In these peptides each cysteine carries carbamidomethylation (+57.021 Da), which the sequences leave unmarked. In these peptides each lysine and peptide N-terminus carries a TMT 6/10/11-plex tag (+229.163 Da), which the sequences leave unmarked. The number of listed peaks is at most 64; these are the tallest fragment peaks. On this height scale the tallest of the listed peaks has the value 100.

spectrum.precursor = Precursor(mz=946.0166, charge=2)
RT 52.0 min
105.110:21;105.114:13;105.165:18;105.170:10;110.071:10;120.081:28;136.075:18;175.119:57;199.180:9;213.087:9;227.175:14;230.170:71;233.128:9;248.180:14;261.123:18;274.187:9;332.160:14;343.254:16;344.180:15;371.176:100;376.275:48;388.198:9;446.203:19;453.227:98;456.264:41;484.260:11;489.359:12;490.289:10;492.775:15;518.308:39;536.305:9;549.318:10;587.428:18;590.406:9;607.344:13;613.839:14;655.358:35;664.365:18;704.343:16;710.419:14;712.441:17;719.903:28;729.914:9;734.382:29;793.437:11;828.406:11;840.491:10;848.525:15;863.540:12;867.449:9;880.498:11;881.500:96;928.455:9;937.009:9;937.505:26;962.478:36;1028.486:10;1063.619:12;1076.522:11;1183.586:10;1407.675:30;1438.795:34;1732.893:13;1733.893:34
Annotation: {"y3": 453.23, "tag ion": 230.17, "y1": 175.12, "b8": 1438.80, "immonium F": 120.08, "b8++": 719.90, "precursor-NH3++": 937.51, "b1": 587.43, "b5": 1063.62, "b3": 863.54, "b9++": 793.44, "y6": 828.41, "y8": 1028.49, "precursor-H2O++": 937.01}
Best hit: KFEAEFLDFMR - high, 99%
Modifications: only the fixed ones
Theoretical neutral mass: 1890.0115 Da
Error: +3.8 ppm
Bonds covered: 6 of 10
Protein: ATP synthase subunit alpha (atpA, A0A6P1ZNI9)
Residues the ladder does not order: F2-E3, A4-E5, F6-D8

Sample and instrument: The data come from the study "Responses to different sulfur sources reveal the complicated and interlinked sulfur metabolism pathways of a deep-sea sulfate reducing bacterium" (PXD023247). Source organism: Oceanidesulfovibrio marinus. A sulfate-reducing bacterium isolated from deep-sea cold seep sediment was grown in sulfate-reducing medium with different added sulfur sources (sulfate, thiosulfate, sulfite, sulfide) or incubated in situ at a cold seep versus the laboratory, and its proteome was compared by TMT-labelled quantitative proteomics. The runs are high-pH reverse-phase fractions of a pooled TMT-labelled peptide mixture. The sample: run type: fraction series; strain: CS1; material: cells. For digestion, trypsin was used. Mass spectrometer: Q Exactive Plus. Fragmentation method: HCD.